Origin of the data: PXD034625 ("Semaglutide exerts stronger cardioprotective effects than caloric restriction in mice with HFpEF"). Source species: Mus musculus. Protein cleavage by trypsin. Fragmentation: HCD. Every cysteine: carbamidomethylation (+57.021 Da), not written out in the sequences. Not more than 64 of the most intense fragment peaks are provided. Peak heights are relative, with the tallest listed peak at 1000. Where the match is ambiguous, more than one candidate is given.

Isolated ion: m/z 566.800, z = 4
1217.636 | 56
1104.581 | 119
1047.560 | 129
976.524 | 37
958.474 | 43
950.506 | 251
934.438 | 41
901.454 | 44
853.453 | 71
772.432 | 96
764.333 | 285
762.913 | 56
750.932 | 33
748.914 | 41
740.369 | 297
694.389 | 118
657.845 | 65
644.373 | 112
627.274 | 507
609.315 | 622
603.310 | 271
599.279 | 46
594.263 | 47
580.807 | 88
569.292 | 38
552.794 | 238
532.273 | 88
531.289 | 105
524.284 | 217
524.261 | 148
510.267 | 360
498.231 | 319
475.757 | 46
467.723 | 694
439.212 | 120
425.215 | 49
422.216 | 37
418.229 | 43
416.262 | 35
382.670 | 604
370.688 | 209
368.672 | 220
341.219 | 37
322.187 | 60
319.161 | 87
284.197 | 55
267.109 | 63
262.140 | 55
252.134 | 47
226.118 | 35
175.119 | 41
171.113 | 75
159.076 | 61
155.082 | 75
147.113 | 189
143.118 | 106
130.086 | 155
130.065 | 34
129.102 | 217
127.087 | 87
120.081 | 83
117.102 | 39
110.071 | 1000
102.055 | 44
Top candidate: (+26)-RAEDEHLGILGPPIHANVGDK, probability 0.75
Neutral mass: 2263.171 Da
Identified fragments: 102.055 is imm. E, 110.071 is imm. H, 127.087 is internal-GP-CO, 129.102 is y1-H2O, 130.086 is y1-NH3, 143.118 is internal-LG-CO, 147.113 is y1, 155.082 is internal-GP, 171.113 is internal-LG, 252.134 is internal-GPP, 262.140 is y2, 267.109 is internal-EH, 284.197 is internal-LGI, 319.161 is y3, 322.187 is internal-IHA, 341.219 is internal-GILG, 370.688 is y7++, 382.670 is b6++, 418.229 is y4, 422.216 is internal-HANV, 439.212 is b7++, 467.723 is b8++, 475.757 is y9++, 498.231 is b4, 524.261 is b9++, 524.284 is y10++, 532.273 is y5, 552.794 is y11++, 580.807 is b10++, 599.279 is a5, 603.310 is y6, 609.315 is b11++, 627.274 is b5, 657.845 is b12++, 694.389 is y14++, 740.369 is y7, 750.932 is y15++, 762.913 is b14++, 764.333 is b6, 853.453 is y8, 934.438 is b8, 950.506 is y9, 1047.560 is y10, 1104.581 is y11, 1217.636 is b11